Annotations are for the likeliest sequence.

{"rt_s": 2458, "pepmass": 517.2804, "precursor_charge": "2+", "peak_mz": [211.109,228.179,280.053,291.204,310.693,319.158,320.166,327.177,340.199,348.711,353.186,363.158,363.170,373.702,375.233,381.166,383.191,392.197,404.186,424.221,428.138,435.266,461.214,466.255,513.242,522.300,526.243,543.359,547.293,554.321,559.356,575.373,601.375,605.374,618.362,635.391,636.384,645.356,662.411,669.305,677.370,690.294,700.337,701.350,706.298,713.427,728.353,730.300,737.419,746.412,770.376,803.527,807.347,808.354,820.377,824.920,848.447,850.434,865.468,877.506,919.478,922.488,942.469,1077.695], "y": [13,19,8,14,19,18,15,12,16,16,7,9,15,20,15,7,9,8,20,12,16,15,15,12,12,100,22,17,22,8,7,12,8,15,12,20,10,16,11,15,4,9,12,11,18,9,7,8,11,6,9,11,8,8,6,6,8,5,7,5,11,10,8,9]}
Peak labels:
522.300,y4
635.391,y5
375.233,y3
211.109,b2
618.362,y5-NH3
728.353,b7-H2O
Putative IDs:
1) [Gln->pyro-Glu]-QVSTIFSLR [probable]
PTMs: cyclisation to pyroglutamate on the N-terminus
Intensity explained: 20%
Protein: Caspase recruitment domain-containing protein 9 (Card9, A2AIV8)
Residues: 297-305
Observed mass: 1032.546 Da

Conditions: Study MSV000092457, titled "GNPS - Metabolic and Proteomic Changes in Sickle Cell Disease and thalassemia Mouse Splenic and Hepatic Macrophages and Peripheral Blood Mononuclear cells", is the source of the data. The sample material stems from Mus musculus. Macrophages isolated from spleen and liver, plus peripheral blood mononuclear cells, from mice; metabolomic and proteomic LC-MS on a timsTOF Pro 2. Experimental condition: material: spleen macrophages; health: beta-thalassemia; genotype: Hbbth3/+ (heterozygous beta1/beta2 globin deletion). Enzymatic digestion was performed using trypsin. What were the spectra measured on? timsTOF Pro 2.